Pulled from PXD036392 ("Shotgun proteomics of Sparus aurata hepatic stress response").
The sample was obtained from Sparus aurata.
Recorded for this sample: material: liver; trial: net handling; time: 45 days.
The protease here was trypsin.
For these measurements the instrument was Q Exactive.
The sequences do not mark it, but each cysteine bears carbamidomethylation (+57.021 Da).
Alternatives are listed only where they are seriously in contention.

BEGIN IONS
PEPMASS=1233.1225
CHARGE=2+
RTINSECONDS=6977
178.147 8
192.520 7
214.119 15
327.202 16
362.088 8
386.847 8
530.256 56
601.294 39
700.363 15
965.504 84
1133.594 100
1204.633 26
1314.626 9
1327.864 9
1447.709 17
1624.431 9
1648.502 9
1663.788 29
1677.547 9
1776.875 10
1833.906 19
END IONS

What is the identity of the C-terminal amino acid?
Arginine (R)

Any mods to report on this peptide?
No.

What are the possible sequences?
NVISAFGLSEDQAPAPPAVAPEER
Estimated probability: 0.99

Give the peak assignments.
y_4 530.26; y_5 601.29; y_6 700.36; y_9 965.50; y_11 1133.59; y_12 1204.63; y_14 1447.71; y_16 1663.79; y_17 1776.88; y_18 1833.91; b_2 214.12; b_3 327.20; b_13-H2O 1314.63

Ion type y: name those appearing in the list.
y4, y5, y6, y9, y11, y12, y14, y16, y17 and y18.

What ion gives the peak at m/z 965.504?
The peak at m/z 965.504 is the ion y_9, which here means the last 9 residues (PPAVAPEER), charge 1+.

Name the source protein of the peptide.
Trafficking from ER to golgi regulator (TFG, A0A671V126), residues 181 to 204.

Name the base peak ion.
The peak at m/z 1133.594 is the ion y_11, which here means the last 11 residues (PAPPAVAPEER), charge 1+.